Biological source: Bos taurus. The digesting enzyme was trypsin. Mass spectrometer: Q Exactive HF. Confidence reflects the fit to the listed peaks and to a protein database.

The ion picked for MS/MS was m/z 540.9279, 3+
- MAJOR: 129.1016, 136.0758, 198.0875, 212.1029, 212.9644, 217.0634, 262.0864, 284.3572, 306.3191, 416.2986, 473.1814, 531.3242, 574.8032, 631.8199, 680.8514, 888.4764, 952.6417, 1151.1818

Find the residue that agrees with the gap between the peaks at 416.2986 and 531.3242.
Gap: 115.0256 | Match: aspartate (D) | Residue mass: 115.0269

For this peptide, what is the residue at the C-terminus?
K (lysine).

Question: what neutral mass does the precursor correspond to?
The m/z less the proton mass (1.00728), all multiplied by 3, is 1619.762 Da.

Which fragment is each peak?
y3 416.30; y4 531.32; y7 888.48; y9^2 574.80; y10^2 631.82; b2 262.09; b4 473.18; y1-H2O 129.10; b2-CH4SO 198.09; NP internal 212.10; imm(Y) 136.08

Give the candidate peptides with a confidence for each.
M[+15.9949]NPNPYEEVDLRK
Estimated confidence: firm

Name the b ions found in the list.
b2 and b4.

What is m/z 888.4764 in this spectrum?
m/z 888.4764 is y7: the last 7 residues (EEVDLRK), charge 1+.

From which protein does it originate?
Small integral membrane protein 24 (SMIM24, E1BI71), residues 69 to 81.

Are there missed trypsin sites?
Cleavage did not occur after R12; the total is 1.